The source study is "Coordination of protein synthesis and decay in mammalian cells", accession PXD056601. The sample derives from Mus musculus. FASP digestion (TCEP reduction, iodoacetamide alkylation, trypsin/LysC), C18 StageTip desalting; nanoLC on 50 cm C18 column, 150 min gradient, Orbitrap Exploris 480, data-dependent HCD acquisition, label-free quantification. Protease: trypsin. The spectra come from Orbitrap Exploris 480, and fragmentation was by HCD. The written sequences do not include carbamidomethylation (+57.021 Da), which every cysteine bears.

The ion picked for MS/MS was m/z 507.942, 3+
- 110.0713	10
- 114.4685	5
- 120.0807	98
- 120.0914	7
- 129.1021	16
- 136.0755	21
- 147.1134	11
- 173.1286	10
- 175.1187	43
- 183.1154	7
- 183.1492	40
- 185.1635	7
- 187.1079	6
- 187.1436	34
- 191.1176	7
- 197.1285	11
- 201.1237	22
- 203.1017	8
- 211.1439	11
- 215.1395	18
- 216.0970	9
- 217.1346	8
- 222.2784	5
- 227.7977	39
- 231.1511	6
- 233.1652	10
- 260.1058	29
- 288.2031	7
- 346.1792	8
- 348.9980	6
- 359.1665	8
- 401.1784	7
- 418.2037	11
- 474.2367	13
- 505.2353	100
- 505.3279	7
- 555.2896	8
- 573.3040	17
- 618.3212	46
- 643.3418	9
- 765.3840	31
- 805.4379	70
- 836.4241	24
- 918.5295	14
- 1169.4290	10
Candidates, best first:
#1 TLMQVLAFLSQDR: firm, 99%
Modifications: none; Elemental formula: C67H112N18O20S; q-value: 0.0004; Residues whose order the peaks leave open: T1-L2, Q11-D12
Peak identities: y1 at 175.1187, y3 at 418.2037, y4 at 505.2353, y5 at 618.3212, y6 at 765.3840, y7 at 836.4241, b2 at 215.1395, b3 at 346.1792, b4 at 474.2367, b5 at 573.3040, y3-NH3 at 401.1784, b2-H2O at 197.1285, b5-H2O at 555.2896, a2 at 187.1436, internal-LS-CO at 173.1286, internal-LS at 201.1237, internal-SQ at 216.0970, internal-MQ at 260.1058, immonium F at 120.0807